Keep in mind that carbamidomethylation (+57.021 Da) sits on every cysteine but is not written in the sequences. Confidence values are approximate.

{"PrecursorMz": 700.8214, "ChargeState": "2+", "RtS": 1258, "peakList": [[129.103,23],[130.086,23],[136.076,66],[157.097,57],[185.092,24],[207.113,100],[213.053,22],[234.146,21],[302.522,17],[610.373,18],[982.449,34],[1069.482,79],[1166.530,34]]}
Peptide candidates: {"AYPSGGGDYEVASK": "high"}
Modifications: none | Formula: C61H89N15O23 | Monoisotopic mass: 1399.6256 Da | Error: +1.9 ppm | Bonds covered: 4 of 13 | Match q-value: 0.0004 | Residues whose order the peaks leave open: A1-Y2, G5-A12, S13-K14
Peak annotations:
129.103,y1-H2O
130.086,y1-NH3
136.076,imm(Y)
157.097,internal-PS-CO
185.092,internal-PS
207.113,a2
234.146,y2
982.449,y10
1069.482,y11
1166.530,y12

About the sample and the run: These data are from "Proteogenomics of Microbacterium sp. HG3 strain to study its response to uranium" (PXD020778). Sampled organism(s): Microbacterium sp. Recorded for this sample: strain: HG3. Digestion: trypsin. MS used: Q Exactive HF.